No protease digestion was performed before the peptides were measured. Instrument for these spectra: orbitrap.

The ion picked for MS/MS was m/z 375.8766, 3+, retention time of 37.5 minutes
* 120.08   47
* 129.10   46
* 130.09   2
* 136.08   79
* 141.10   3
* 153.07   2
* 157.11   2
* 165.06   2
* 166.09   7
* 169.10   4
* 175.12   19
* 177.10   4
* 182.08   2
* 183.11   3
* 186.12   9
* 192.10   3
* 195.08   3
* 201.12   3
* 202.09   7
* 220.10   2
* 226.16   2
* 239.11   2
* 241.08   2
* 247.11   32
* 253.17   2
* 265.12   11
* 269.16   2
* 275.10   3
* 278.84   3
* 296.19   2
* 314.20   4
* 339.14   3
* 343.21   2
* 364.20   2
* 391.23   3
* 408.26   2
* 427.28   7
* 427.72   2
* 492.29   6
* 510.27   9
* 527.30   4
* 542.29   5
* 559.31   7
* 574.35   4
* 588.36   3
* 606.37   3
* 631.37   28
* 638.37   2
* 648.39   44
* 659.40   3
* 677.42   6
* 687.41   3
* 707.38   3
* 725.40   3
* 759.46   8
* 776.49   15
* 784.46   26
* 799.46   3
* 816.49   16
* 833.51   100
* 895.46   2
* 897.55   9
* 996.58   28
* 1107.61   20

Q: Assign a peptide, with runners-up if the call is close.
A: EYGKGFIRR
Assignment confidence: near certain

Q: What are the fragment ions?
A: 833.51 [y7+]; 136.08 [imm. Y]; 120.08 [imm. F]; 648.39 [y5+]; 631.37 [y5-NH3+]; 996.58 [y8+]; 175.12 [y1+]; 816.49 [y7-NH3+]; 776.49 [y6+]; 265.12 [a2+]; 186.12 [GK internal]; 759.46 [y6-NH3+]; 427.28 [y3-NH3+]; 314.20 [y2-NH3+]; 574.35 [y4-NH3+]; 275.10 [b2-H2O+]; 157.11 [y1-H2O+]; 296.19 [y4++]